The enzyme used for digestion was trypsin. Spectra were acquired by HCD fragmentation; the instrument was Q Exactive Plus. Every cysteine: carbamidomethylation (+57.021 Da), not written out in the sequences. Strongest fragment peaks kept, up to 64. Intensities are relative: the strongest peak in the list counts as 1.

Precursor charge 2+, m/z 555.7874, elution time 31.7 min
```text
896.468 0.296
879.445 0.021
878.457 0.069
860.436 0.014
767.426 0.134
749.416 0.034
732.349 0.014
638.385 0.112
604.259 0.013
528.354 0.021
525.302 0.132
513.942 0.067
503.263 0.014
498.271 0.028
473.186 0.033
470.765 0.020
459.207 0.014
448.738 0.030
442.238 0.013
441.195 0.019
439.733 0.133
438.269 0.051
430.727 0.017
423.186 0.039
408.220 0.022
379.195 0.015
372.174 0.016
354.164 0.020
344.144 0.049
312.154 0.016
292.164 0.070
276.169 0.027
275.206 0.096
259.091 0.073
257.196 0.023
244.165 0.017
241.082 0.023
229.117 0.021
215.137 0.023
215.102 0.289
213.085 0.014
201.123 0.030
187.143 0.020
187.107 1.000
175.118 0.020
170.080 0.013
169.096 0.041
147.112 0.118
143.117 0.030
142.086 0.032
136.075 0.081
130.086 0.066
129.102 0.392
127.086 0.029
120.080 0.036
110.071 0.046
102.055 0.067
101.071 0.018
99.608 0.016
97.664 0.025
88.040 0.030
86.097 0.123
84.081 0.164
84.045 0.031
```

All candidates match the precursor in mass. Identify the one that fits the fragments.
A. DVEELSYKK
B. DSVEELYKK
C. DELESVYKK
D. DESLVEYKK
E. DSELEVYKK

The answer is DVEELSYKK, option A. Series b and y, matched ions: 12 for A, 4 for B, 4 for C, 4 for D and 4 for E.

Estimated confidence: 0.99
Fragment assignments: 84.045 is Imm-E-H2O, 84.081 is Imm-K-NH3, 86.097 is Imm-L/I, 88.040 is a1+, 102.055 is Imm-E, 129.102 is y1-H2O+, 130.086 is y1-NH3+, 136.075 is Imm-Y, 147.112 is y1+, 187.107 is a2+, 201.123 is internal LS, 215.102 is b2+, 229.117 is internal VE, 241.082 is internal EE-H2O, 257.196 is y2-H2O+, 259.091 is internal EE, 275.206 is y2+, 292.164 is internal YK, 344.144 is b3+, 354.164 is internal EEL-H2O, 372.174 is internal EEL, 379.195 is internal SYK, 438.269 is y3+, 439.733 is y7-H2O++, 448.738 is y7++, 459.207 is internal EELS, 473.186 is b4+, 498.271 is y8++, 525.302 is y4+, 638.385 is y5+, 749.416 is y6-H2O+, 767.426 is y6+, 878.457 is y7-H2O+, 879.445 is y7-NH3+, 896.468 is y7+